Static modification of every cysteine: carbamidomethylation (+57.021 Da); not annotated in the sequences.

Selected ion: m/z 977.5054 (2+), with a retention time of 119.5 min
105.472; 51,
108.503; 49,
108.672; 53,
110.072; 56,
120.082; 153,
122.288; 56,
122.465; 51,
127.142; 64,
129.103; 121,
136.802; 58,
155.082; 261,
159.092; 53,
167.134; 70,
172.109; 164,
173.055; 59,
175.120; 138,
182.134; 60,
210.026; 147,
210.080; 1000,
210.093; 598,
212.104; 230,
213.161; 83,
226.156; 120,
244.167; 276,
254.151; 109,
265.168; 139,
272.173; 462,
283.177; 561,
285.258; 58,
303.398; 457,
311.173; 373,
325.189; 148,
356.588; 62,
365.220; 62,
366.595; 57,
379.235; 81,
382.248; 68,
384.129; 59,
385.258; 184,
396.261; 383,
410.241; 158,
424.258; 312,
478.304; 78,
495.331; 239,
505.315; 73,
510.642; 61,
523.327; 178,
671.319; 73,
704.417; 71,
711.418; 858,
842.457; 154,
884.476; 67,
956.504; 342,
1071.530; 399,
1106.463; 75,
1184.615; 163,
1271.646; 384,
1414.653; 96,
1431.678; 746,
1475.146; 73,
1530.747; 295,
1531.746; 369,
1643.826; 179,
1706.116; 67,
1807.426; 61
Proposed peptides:
- GPGVLVCSIDNMPTQLPR | 99%
Modified residues: only the fixed ones
Intensity explained: 59%
Precursor neutral mass: 1952.996 Da
Stretches of unproven order: G1-P2, P13-Q15
Labelled peaks: 711.42 y6+; 1431.68 y12+; 283.18 a4+; 272.17 y2+; 1071.53 y9+; 1271.65 y11+; 396.26 a5+; 311.17 b4+; 1531.75 y13+ 13C; 956.50 y8+; 424.26 b5+; 1530.75 y13+; 155.08 b2+; 495.33 a6+; 212.10 b3+; 385.26 y3+; 1643.83 y14+; 523.33 b6+; 1184.62 y10+; 842.46 y7+; 175.12 y1+; 254.15 internal PGV; 1414.65 y12-NH3+; 213.16 internal VL; 505.32 b6-H2O+

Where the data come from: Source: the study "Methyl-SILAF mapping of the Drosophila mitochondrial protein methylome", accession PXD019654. Sample organism: Drosophila melanogaster. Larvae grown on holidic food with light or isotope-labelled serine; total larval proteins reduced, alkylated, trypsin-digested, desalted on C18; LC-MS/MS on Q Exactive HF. Digestion was done with trypsin. MS/MS fragmentation: HCD.